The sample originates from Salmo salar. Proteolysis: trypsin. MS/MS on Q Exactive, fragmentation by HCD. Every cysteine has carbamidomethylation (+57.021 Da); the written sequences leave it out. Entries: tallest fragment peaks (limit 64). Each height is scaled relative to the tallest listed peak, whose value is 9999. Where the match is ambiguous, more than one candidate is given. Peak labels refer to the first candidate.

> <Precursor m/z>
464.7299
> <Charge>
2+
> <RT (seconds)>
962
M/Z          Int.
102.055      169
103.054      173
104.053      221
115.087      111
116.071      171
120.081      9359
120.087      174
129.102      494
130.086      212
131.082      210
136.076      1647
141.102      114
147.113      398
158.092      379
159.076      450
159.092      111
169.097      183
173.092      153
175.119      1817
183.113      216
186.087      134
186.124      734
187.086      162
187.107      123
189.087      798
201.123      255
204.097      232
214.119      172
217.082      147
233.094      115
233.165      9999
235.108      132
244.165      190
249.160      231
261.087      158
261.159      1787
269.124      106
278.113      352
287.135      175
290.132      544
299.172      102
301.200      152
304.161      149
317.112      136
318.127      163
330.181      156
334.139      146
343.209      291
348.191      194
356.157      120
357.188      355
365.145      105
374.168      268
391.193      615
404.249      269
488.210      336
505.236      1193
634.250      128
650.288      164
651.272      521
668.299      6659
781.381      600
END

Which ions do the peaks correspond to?
175.119 (y1 +R), 304.161 (y2 +E), 391.193 (y3 +S), 505.236 (y4 +N), 668.299 (y5 +Y), 781.381 (y6 +I), 261.159 (b2 +FI), 158.092 (y1-NH3), 287.135 (y2-NH3), 374.168 (y3-NH3), 488.210 (y4-NH3), 650.288 (y5-H2O), 651.272 (y5-NH3), 233.165 (a2), 189.087 (int. SE-CO), 217.082 (int. SE), 278.113 (int. YN), 365.145 (int. YNS), 102.055 (immonium E), 120.081 (immonium F), 136.076 (immonium Y)

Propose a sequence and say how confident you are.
{"FIYNSER": "near certain"}

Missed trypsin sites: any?
No missed cleavages.

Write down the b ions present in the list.
b2.